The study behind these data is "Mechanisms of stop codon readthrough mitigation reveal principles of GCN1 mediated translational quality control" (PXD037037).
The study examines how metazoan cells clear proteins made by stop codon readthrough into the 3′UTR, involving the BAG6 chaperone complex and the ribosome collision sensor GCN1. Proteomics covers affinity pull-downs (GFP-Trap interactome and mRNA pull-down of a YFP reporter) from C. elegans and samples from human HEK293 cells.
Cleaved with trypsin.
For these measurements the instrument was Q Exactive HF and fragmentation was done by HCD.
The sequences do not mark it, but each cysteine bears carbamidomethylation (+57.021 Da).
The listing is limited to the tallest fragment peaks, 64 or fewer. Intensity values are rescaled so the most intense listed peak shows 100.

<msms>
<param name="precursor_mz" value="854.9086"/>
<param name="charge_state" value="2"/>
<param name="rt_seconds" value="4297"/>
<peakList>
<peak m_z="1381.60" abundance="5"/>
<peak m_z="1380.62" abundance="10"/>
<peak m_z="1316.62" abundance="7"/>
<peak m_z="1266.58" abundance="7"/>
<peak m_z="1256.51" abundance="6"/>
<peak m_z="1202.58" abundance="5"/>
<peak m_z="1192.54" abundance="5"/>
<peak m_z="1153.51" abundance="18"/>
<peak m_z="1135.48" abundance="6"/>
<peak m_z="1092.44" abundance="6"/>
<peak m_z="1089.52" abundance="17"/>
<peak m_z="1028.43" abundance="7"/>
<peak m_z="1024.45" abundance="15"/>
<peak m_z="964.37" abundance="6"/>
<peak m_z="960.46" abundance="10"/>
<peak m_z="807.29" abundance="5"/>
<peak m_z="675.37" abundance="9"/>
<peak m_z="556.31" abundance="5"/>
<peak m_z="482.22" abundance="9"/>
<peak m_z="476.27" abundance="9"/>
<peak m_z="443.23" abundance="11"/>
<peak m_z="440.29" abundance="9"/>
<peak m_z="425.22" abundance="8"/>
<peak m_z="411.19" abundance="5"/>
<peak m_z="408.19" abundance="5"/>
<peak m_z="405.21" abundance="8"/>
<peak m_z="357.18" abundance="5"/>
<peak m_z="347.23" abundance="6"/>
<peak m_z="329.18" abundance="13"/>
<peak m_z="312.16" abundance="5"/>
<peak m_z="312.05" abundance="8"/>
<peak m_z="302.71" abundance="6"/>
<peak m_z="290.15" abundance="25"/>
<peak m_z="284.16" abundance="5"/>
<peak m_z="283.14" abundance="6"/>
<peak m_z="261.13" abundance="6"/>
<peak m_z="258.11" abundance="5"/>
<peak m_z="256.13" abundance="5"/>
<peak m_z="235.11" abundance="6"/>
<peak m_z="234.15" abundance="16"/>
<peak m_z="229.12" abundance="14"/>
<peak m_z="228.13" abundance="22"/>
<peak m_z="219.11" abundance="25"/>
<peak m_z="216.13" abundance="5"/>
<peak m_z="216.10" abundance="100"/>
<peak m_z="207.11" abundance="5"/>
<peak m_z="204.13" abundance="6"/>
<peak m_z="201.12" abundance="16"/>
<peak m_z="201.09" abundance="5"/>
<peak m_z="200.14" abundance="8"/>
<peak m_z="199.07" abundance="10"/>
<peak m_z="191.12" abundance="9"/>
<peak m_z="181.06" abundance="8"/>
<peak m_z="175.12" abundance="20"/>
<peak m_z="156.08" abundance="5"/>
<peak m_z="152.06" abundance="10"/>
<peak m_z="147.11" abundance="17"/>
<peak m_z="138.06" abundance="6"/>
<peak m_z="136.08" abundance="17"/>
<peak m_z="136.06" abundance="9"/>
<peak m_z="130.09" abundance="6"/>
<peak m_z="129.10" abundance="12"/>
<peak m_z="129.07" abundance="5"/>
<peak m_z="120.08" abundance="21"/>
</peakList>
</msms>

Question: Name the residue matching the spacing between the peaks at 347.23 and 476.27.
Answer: The spacing of 129.04 matches glutamate (E), whose residue mass is 129.04.

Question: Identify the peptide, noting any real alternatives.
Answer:
1) SQINIESM(ox)DAQEISK, probability 99%

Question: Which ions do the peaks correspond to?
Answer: 216.10 b(2) | 228.13 int. IN | 1153.51 y(10) | 147.11 y(1) | 234.15 y(2) | 201.12 int. IS | 1024.45 y(9) | 329.18 b(3) | 129.10 y(1)-H2O | 443.23 b(4) | 960.46 y(9)-CH4SO | 199.07 b(2)-NH3 | 1380.62 y(12) | 675.37 y(6) | 476.27 y(4) | 425.22 b(4)-H2O | 200.14 int. IN-CO | 1266.58 y(11) | 130.09 y(1)-NH3 | 1135.48 y(10)-H2O | 347.23 y(3) | 556.31 b(5) | 258.11 int. QE | 357.18 int. NIE | 216.13 y(2)-H2O | 1202.58 y(11)-CH4SO | 312.16 b(3)-NH3

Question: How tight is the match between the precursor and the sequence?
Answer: The computed m/z is 854.9065; the error is therefore +2.4 ppm.

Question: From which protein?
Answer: DnaJ homolog subfamily C member 10 (dnj-27, Q9XWE1, Caenorhabditis elegans), residues 310 to 324.

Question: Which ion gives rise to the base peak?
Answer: m/z 216.10: b(2), the first 2 residues (SQ), charge 1+.